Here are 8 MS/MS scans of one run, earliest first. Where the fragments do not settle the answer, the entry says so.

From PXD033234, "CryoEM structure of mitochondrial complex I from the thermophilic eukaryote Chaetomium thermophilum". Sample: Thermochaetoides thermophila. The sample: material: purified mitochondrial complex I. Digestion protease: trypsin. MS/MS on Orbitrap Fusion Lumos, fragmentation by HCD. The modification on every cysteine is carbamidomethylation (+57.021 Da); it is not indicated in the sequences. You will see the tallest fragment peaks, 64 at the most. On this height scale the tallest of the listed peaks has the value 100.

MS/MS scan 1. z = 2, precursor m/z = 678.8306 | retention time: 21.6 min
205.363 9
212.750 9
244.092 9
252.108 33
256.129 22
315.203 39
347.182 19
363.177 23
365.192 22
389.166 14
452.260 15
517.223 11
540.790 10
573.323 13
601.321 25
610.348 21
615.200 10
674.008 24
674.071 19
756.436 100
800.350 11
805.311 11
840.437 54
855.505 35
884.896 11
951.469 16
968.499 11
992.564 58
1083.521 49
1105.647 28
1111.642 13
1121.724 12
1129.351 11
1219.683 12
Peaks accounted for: 256.129 [b3-H2O] | 315.203 [y3] | 363.177 [PQH internal] | 389.166 [b4] | 452.260 [y4] | 517.223 [b5] | 840.437 [y7] | 951.469 [y8-NH3] | 968.499 [y8] | 1083.521 [y9]
Likeliest peptide: SSVDQYPQHPAK (confidence 90%)
Modified residues: none
Theoretical neutral mass: 1355.6470 Da
Matched intensity: 32%
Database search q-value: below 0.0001
From protein: Uncharacterized protein (CTHT_0052820, G0SDS5)
Location: 6666-6677
Taxon: Chaetomium thermophilum

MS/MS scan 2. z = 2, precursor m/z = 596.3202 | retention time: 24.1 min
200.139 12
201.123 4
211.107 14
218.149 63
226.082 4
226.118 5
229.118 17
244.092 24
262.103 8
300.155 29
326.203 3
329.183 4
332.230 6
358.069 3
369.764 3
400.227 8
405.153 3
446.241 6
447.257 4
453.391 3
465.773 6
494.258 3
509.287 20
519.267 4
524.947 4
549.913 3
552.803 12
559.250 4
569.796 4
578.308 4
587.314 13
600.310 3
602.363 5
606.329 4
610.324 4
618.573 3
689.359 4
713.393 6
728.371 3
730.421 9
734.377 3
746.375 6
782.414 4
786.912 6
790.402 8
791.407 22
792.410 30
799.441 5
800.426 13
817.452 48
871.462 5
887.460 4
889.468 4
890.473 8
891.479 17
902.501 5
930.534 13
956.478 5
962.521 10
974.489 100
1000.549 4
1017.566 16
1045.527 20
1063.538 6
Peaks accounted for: 200.139 [y2-H2O] | 201.123 [y2-NH3] | 218.149 [y2] | 229.118 [LD internal] | 244.092 [b3-H2O] | 262.103 [b3] | 300.155 [LDA internal] | 329.183 [LSQ internal] | 400.227 [y7-H2O^2] | 465.773 [y8^2] | 509.287 [y9^2] | 552.803 [y10^2] | 587.314 [p-H2O^2] | 602.363 [y5] | 713.393 [y6-NH3] | 728.371 [b7-H2O] | 730.421 [y6] | 746.375 [b7] | 799.441 [y7-H2O] | 800.426 [y7-NH3] | 817.452 [y7] | 930.534 [y8] | 956.478 [b9-H2O] | 974.489 [b9] | 1000.549 [y9-NH3] | 1017.566 [y9] | 1045.527 [b10]
Likeliest peptide: SSSLSQRLDAK (confidence 99%)
Modified residues: none
Theoretical neutral mass: 1190.6255 Da
Matched intensity: 67%
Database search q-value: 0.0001
From protein: 2-oxoisovalerate dehydrogenase subunit alpha (CTHT_0043530, G0S8V2)
Location: 44-54
Taxon: Chaetomium thermophilum

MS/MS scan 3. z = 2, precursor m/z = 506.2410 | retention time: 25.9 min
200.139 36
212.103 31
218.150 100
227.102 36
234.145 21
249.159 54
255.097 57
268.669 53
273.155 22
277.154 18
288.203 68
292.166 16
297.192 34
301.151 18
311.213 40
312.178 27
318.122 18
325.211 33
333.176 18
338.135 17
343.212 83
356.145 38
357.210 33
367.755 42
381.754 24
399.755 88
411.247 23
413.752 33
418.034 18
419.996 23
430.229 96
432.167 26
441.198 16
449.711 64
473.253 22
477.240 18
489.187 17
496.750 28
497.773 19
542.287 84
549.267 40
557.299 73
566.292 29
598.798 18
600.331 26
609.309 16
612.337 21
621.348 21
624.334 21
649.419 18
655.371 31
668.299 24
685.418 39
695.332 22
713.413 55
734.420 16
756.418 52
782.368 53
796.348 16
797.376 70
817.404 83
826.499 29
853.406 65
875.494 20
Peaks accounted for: 212.103 [b3-H2O] | 288.203 [y2] | 549.267 [y4-NH3] | 566.292 [y4] | 695.332 [y5] | 782.368 [y6] | 853.406 [y7]
Likeliest peptide: GTASEYDIR (confidence 90%)
Modified residues: none
Theoretical neutral mass: 1010.4669 Da
Matched intensity: 13%
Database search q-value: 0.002
From protein: protein disulfide-isomerase (CTHT_0065740, G0SGB6)
Location: 207-215
Taxon: Chaetomium thermophilum

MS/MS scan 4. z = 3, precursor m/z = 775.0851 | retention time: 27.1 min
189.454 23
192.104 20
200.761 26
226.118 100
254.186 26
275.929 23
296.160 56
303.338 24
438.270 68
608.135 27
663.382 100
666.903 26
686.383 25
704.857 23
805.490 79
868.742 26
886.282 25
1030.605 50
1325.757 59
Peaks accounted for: 226.118 [b3-H2O] | 296.160 [PPT internal] | 438.270 [y4] | 663.382 [y13^2] | 805.490 [y8] | 1030.605 [y10] | 1325.757 [y13]
Likeliest peptide: ATASPQVSNAAPPTPQPAAKPPPK (confidence 60%)

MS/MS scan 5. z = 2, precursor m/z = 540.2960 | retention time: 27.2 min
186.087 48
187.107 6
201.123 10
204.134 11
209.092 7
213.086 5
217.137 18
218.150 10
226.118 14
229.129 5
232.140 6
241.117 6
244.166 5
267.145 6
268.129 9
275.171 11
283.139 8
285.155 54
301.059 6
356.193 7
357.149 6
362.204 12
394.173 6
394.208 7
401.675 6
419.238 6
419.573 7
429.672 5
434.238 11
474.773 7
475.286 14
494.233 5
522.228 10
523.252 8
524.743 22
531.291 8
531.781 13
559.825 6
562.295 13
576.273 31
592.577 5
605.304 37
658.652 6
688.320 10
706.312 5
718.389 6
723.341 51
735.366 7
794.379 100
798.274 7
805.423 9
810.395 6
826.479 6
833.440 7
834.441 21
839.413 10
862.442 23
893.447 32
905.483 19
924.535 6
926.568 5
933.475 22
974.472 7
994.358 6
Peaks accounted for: 201.123 [y2-NH3] | 218.150 [y2] | 275.171 [y3] | 362.204 [y4] | 394.208 [b7-H2O^2] | 475.286 [y5] | 531.291 [p-H2O^2] | 531.781 [p-NH3^2] | 605.304 [b5] | 718.389 [b6] | 735.366 [y7-H2O] | 805.423 [b7] | 810.395 [y8] | 834.441 [a8] | 862.442 [b8] | 905.483 [a9] | 933.475 [b9]
Likeliest peptide: RLGYDLSGAK (confidence 99%)
Modified residues: none
Theoretical neutral mass: 1078.5771 Da
Matched intensity: 27%
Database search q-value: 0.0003
From protein: J domain-containing protein (CTHT_0060520, G0SF21)
Location: 223-232
Taxon: Chaetomium thermophilum

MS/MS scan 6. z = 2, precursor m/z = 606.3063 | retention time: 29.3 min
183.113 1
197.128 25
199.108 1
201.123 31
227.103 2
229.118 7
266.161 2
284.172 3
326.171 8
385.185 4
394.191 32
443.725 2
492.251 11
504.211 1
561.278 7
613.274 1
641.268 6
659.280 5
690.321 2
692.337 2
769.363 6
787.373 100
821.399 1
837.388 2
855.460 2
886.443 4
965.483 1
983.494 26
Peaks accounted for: 197.128 [PV internal] | 199.108 [PE-CO internal] | 201.123 [a2] | 227.103 [PE internal] | 229.118 [b2] | 266.161 [y2-H2O] | 284.172 [y2] | 326.171 [b3] | 385.185 [y7-H2O^2] | 394.191 [y7^2] | 443.725 [y8^2] | 492.251 [y9^2] | 504.211 [PEGGY internal] | 561.278 [y5] | 641.268 [PEGGYH internal] | 690.321 [y6] | 769.363 [y7-H2O] | 787.373 [y7] | 886.443 [y8] | 965.483 [y9-H2O] | 983.494 [y9]
Likeliest peptide: DIPVPEGGYHK (confidence 99%)
Modified residues: none
Theoretical neutral mass: 1210.5982 Da
Matched intensity: 95%
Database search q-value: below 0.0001
From protein: sphingolipid C(9)-methyltransferase (CTHT_0071450, G0SFN1)
Location: 322-332
Taxon: Chaetomium thermophilum

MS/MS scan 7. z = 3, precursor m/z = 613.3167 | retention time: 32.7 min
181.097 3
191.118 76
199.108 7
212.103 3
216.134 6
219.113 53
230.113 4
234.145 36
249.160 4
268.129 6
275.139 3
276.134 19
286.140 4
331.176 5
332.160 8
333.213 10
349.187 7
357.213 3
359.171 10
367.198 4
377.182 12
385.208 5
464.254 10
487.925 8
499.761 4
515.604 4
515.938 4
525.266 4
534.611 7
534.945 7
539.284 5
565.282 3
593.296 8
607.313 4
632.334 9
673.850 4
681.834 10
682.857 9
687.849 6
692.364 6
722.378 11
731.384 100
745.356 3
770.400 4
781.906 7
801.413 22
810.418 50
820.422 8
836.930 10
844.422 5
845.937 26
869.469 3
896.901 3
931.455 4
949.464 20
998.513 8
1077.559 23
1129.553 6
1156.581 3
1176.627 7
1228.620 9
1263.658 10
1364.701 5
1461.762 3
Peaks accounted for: 181.097 [TP-H2O internal] | 191.118 [a2] | 199.108 [TP internal] | 212.103 [AGT-H2O internal] | 216.134 [y2-H2O] | 219.113 [b2] | 230.113 [AGT internal] | 234.145 [y2] | 268.129 [PTS-H2O internal] | 276.134 [b3] | 286.140 [PTS internal] | 333.213 [y3] | 349.187 [a4] | 357.213 [VKE internal] | 359.171 [b4-H2O] | 377.182 [b4] | 385.208 [PTSV internal] | 464.254 [y4] | 539.284 [y9^2] | 565.282 [b11-NH3^2] | 593.296 [y5] | 607.313 [p-H2O^3] | 632.334 [y11^2] | 673.850 [y12-H2O^2] | 682.857 [y12^2] | 687.849 [b13^2] | 692.364 [y6] | 722.378 [y13-H2O^2] | 731.384 [y13^2] | 781.906 [y14^2] | 801.413 [y15-H2O^2] | 810.418 [y15^2] | 820.422 [y7] | 836.930 [y16-H2O^2] | 845.937 [y16^2] | 931.455 [y8-H2O] | 949.464 [y8] | 1077.559 [y9] | 1129.553 [b11-NH3] | 1176.627 [y10] | 1228.620 [b12-NH3] | 1263.658 [y11] | 1364.701 [y12] | 1461.762 [y13]
Likeliest peptide: FAGTPTSVKEQVEMVSK (confidence 99%)
Modified residues: none
Theoretical neutral mass: 1836.9292 Da
Matched intensity: 87%
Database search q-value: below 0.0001
From protein: D-lactate dehydrogenase (cytochrome) (CTHT_0073400, G0SHU4)
Location: 421-437
Taxon: Chaetomium thermophilum

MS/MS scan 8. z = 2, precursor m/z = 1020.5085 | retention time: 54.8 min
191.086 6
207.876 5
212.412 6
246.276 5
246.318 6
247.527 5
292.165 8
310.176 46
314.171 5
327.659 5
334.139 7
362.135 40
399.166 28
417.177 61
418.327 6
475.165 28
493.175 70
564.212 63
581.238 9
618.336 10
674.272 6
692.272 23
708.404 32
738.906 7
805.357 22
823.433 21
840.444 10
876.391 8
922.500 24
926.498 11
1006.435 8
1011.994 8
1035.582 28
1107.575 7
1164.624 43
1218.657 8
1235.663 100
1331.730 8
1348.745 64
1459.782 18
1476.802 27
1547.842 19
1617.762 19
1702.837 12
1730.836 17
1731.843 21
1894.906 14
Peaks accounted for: 292.165 [y2-H2O] | 310.176 [y2] | 314.171 [IAE internal] | 334.139 [a3] | 362.135 [b3] | 475.165 [b4-H2O] | 493.175 [b4] | 564.212 [b5] | 618.336 [y10^2] | 692.272 [b6] | 708.404 [y5] | 738.906 [y12^2] | 805.357 [b7] | 823.433 [y6] | 876.391 [b8] | 922.500 [y7] | 1011.994 [p-NH3^2] | 1035.582 [y8] | 1164.624 [y9] | 1235.663 [y10] | 1331.730 [y11-NH3] | 1348.745 [y11] | 1459.782 [y12-NH3] | 1476.802 [y12] | 1547.842 [y13] | 1617.762 [b14] | 1702.837 [a15] | 1730.836 [b15] | 1731.843 [b15 isotope]
Likeliest peptide: [Gln->pyro-Glu]-QYSMAQIAELVDREIYK (confidence 99%)
Modified residues: cyclisation to pyroglutamate on the N-terminus
Theoretical neutral mass: 2039.0034 Da
Matched intensity: 79%
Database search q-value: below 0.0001
From protein: NADH dehydrogenase (Ubiquinone)-like protein (CTHT_0048740, G0SB35)
Location: 252-268
Taxon: Chaetomium thermophilum